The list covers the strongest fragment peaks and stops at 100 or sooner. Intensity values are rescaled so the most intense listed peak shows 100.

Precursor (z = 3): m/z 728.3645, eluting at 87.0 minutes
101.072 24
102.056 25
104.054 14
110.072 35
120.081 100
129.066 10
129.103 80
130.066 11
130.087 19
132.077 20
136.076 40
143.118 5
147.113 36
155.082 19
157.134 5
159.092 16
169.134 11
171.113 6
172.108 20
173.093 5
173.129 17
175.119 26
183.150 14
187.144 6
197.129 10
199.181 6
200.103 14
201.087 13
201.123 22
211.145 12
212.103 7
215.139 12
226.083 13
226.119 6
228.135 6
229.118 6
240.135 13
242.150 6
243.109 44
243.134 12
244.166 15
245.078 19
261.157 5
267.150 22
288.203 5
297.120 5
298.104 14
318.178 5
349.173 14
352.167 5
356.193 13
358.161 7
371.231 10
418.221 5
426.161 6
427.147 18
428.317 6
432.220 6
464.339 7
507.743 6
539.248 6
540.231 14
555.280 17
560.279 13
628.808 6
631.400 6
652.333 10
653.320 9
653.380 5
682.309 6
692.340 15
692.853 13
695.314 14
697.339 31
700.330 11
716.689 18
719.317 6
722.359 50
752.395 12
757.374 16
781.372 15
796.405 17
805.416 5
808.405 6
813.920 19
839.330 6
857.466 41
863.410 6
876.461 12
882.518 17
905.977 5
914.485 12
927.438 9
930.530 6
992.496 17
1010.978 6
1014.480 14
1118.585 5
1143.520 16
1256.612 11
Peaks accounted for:
147.11  y1
261.16  y2
318.18  y3
432.22  y4
560.28  y5
697.34  y6
349.17  y6^2
796.41  y7
1014.48  y9
507.74  y9^2
1143.52  y10
628.81  y11^2
692.85  y12^2
757.37  y13^2
813.92  y14^2
992.50  y17^2
200.10  b2
129.10  y1-H2O
130.09  y1-NH3
297.12  b3-H2O
298.10  b3-NH3
426.16  b4-H2O
427.15  b4-NH3
539.25  b5-H2O
540.23  b5-NH3
652.33  b6-H2O
653.32  b6-NH3
781.37  b7-H2O
101.07  a1
172.11  a2
722.36  p-H2O^3
358.16  int. DEL
371.23  int. LEK
102.06  immonium E
104.05  immonium M
110.07  immonium H
Putative IDs:
#1 QADELLEKIESMVHQNGNK (99%)
Mods: none
Theoretical neutral mass: 2182.0688 Da
Precursor error: +1.3 ppm
Bonds covered: 14 of 18
Protein: GTPase IMAP family member 8 (GIMAP8, Q8ND71)
Location: 411-429
Taxon: Homo sapiens

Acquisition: The sample under study is from Homo sapiens. The sample: material: kidney tissue; method: LC-MS/MS, Q Exactive HF. Enzyme used for proteolysis: trypsin. Precursors were fragmented using HCD.